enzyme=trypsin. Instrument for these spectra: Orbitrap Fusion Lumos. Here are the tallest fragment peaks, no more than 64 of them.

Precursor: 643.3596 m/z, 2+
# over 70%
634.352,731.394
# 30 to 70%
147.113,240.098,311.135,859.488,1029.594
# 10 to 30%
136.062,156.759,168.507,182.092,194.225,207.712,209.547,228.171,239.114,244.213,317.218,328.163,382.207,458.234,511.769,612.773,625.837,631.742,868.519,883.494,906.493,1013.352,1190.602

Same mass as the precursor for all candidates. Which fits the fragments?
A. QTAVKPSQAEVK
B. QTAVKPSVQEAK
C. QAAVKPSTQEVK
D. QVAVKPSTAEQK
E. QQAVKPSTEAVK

Option E. Matches (b and y ions) = 1 for A, 1 for B, 1 for C, 1 for D and 6 for E.

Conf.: 99%
Marked peaks:
147.113 → y1
228.171 → y2-H2O
239.114 → b2-H2O
240.098 → b2-NH3
311.135 → b3-NH3
317.218 → y3
328.163 → b3
511.769 → b10-H2O(2+)
731.394 → y7
859.488 → y8
1029.594 → y10